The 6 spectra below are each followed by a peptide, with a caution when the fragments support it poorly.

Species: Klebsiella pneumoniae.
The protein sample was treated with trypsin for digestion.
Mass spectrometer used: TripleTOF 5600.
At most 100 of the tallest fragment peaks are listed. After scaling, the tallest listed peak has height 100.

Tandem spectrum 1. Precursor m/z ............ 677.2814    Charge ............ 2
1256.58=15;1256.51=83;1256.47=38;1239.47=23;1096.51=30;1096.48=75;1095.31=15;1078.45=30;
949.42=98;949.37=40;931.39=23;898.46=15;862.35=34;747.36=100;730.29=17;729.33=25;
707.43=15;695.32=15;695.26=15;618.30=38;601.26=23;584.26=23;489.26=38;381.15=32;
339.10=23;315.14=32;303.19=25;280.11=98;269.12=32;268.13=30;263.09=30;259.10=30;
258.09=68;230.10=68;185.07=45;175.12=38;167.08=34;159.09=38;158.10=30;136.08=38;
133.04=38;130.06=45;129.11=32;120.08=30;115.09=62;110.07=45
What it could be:
  PC[+57.0215]FSDEEWQR, confident
Formula: C58H80N16O20S | Theoretical neutral mass: 1352.5456 Da | Backbone bonds with an ion: 7 of 9 | Order not fixed by the main ion series: S4-D5, W8-Q9
Peak annotations: y5 (747.36), y7 (949.42), y9 (1256.51), y8 (1096.48), a2 (230.10), b2 (258.09), y4 (618.30), Imm-W (159.09), y1 (175.12), y3 (489.26), Imm-F (120.08), y8-H2O (1078.45), y5-H2O (729.33), y7-H2O (931.39), y9-NH3 (1239.47)

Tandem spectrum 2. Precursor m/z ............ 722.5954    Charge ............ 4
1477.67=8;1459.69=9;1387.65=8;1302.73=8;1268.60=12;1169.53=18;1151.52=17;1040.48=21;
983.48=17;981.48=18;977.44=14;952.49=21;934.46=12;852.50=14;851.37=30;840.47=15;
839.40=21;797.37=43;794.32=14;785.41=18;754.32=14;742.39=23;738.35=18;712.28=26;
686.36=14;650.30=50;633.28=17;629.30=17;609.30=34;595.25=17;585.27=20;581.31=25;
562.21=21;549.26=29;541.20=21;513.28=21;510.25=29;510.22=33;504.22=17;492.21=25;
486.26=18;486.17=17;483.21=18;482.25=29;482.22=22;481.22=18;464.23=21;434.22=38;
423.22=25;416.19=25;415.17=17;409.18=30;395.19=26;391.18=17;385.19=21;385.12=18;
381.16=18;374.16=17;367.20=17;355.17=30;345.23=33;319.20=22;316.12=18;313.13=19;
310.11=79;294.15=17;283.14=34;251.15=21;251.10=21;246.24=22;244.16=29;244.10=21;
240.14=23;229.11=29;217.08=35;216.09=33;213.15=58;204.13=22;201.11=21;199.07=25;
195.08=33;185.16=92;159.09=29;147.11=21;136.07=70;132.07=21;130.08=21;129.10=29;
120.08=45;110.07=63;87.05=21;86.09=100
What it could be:
  LVAFYDDNGISIDGHVEGWFTDDTAK via the M+2 peak, likely
  LVAFYDDN[+0.9840]GISIDGHVEGWFTDDTAK via the M+1 peak, unlikely
A deamidated peptide is hard to tell from a heavier isotope of the unmodified one.
Peak annotations (top candidate): y6 (650.30), y7 (797.37), y5 (549.26), y3 (319.20), y9 (1040.48), y10^2+ (585.27), y10 (1169.53), y10-H2O (1151.52), y6-NH3 (633.28), b9-H2O (977.44), y11 (1268.60), y12-H2O (1387.65)

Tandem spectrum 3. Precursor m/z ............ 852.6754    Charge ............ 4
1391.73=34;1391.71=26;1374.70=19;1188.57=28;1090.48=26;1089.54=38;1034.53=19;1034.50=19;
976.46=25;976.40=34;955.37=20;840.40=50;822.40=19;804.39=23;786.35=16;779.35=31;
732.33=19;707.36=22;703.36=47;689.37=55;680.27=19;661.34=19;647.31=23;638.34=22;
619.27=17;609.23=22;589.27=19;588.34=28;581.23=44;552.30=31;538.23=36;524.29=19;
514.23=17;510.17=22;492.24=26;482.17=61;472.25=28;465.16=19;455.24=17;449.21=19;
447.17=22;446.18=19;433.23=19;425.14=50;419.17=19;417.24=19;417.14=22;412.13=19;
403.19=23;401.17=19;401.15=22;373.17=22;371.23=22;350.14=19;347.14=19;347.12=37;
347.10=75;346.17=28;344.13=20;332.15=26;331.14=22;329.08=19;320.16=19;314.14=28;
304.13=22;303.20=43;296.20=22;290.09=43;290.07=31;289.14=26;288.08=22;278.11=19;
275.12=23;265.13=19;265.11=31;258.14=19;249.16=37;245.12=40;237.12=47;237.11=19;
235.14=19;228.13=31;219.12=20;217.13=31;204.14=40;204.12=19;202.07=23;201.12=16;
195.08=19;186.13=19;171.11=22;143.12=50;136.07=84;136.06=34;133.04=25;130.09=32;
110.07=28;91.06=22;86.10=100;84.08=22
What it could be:
  AVC[+57.0215]EGYVYNSIGIVTYLNPFIGHHN[+0.9840]GDIVGK, probable
Formula: C155H231N39O46S | Theoretical neutral mass: 3406.6656 Da | Backbone bonds with an ion: 11 of 30 | Order not fixed by the main ion series: A1-V2, E4-Y6, Y8-I13, V14-N18, P19-I21, G22-H24, G26-I28, G30-K31
Peak annotations: Imm-L/I (86.10), Imm-Y (136.07), internal C[+57.0215]EG (347.10), internal HN[+0.9840]GD (425.14), a2 (143.12), y7 (703.36), y3 (303.20), y2 (204.14), y1-NH3 (130.09), b7 (779.35), Imm-H (110.07), internal LNPF (472.25), y6 (588.34), y13 (1391.71), internal GHH (332.15), Imm-C(cam) (133.04), Imm-K-NH3 (84.08), b2 (171.11), b3 (331.14), internal GHHN[+0.9840] (447.17), y13-NH3 (1374.70), y18^3+ (661.34), internal GYV (320.16), b6 (680.27), y8-H2O (822.40), y10 (1034.50)

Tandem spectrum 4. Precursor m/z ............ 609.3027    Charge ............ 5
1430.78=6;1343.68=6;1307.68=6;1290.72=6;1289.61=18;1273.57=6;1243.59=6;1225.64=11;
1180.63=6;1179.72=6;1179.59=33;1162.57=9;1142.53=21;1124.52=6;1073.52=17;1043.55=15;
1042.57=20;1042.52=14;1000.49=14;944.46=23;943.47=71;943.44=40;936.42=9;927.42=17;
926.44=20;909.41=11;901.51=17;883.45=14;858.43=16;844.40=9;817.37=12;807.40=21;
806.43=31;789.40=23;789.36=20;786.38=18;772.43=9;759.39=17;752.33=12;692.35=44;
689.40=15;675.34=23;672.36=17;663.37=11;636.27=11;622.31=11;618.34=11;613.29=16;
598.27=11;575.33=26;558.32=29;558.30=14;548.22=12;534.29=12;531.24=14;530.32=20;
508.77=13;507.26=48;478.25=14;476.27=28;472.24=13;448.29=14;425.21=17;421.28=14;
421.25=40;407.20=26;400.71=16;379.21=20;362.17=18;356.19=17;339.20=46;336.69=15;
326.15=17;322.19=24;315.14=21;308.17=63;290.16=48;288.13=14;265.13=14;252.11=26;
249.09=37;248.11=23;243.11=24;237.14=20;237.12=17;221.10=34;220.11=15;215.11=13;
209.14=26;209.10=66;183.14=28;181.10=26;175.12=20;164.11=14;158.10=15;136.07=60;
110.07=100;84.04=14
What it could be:
  HAVIHNQTN[+0.9840]GSTYTPLQHVHNGQGQFR, probable
Formula: C131H196N44O41 | Theoretical neutral mass: 3041.4605 Da | Backbone bonds with an ion: 15 of 26 | Order not fixed by the main ion series: H1-A2, T8-G10, S11-T14, P15-Q17, H20-N21, G22-Q23, G24-Q25
Peak annotations: b2 (209.10), b3 (308.17), b3-H2O (290.16), y4 (507.26), internal PLQ (339.20), y6 (692.35), y8 (943.44), b4 (421.25), y10 (1179.59), b5 (558.32), internal PLQHV (575.33), y2 (322.19), b11-H2O (1142.53), y7-NH3 (789.36), y1 (175.12), y8-NH3 (926.44), b10 (1073.52), b6 (672.36), y13^2+ (759.39), b7^2+ (400.71), y1-NH3 (158.10), b6^2+ (336.69), b8-H2O (883.45), y9 (1042.52), y10-NH3 (1162.57), b12-H2O (1243.59)

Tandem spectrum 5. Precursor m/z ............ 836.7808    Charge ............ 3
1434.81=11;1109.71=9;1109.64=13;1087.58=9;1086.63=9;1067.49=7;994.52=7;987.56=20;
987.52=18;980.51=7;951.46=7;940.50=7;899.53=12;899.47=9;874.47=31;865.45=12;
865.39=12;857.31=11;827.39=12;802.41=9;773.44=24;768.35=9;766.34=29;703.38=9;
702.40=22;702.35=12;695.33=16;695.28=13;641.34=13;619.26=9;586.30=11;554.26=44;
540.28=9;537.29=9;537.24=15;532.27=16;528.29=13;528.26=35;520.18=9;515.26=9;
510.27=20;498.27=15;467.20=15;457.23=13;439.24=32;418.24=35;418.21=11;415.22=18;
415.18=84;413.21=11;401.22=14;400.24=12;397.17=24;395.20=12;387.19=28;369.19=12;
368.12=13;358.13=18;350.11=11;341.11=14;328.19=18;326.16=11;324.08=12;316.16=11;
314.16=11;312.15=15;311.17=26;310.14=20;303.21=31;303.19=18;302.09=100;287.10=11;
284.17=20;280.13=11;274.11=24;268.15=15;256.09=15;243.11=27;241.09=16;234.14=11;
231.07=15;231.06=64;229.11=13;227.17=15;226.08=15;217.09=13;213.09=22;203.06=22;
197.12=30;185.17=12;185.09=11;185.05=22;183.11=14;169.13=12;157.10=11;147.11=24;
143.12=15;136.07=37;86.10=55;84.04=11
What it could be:
  DDAIIILDPVNQDVITAGLNN[+0.9840]GVK, possible
  DDAIIILDPVNQDVITAGLN[+0.9840]NGVK, unlikely
These differ only in where the modification sits.
Peak annotations (top candidate): b3 (302.09), b4 (415.18), b2 (231.06), Imm-L/I (86.10), b5 (528.26), y9 (874.47), a4 (387.19), internal PVN (311.17), y1 (147.11), a3 (274.11), b4-H2O (397.17), y10 (987.56), internal DVI (328.19), y5 (532.27), internal DPV (312.15), b6 (641.34), Imm-Q-NH3 (84.04), internal NN[+0.9840]G (287.10), y11 (1086.63)

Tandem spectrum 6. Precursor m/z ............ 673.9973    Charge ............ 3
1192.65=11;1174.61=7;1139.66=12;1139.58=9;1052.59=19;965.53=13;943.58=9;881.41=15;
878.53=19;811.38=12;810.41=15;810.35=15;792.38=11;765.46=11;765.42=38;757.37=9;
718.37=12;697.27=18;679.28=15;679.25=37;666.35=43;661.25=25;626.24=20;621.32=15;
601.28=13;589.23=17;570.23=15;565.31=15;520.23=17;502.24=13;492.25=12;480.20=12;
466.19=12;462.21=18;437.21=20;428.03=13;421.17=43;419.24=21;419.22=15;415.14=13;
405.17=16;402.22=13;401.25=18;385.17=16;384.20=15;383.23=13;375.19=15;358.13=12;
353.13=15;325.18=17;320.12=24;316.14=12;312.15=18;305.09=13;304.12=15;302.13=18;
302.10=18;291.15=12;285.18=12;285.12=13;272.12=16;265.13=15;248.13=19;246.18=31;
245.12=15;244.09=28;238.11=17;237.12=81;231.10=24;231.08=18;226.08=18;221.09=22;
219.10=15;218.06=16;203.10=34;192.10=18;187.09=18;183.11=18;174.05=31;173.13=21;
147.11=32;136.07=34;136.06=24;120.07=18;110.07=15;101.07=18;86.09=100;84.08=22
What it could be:
  TYGC[+57.0215]GSAIASSSLVTEW[+3.9949]VK, probable
Formula: C87H138N22O31S | Theoretical neutral mass: 2018.9619 Da | Backbone bonds with an ion: 11 of 18 | Order not fixed by the main ion series: T1-Y2, G3-S6, S12-L13, E16-W17
Peak annotations: a2 (237.12), internal TEW[+3.9949] (421.17), y5 (666.35), y6 (765.42), b7-H2O (679.25), y1 (147.11), y2 (246.18), y3-NH3 (419.24), b6 (626.24), b7 (697.27), b2 (265.13), y4 (565.31), internal SSSL (375.19), b8 (810.35), internal C[+57.0215]GS (305.09), y8 (965.53), y11-H2O (1192.65), y10 (1139.58)